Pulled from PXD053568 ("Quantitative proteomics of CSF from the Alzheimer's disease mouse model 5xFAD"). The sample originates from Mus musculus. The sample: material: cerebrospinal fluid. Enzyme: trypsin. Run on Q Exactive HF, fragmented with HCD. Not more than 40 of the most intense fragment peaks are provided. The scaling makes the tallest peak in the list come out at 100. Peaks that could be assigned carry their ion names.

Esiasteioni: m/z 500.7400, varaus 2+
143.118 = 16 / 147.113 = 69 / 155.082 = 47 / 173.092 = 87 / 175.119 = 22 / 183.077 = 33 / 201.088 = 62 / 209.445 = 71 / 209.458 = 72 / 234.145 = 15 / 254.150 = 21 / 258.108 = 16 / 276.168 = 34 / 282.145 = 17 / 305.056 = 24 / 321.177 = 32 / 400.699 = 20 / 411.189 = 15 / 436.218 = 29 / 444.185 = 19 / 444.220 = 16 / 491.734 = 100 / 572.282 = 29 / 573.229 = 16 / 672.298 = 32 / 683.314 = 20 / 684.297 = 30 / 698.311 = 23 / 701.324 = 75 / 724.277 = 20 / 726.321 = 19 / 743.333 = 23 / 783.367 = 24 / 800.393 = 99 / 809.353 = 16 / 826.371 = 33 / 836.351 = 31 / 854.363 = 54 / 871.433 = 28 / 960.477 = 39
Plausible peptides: unknown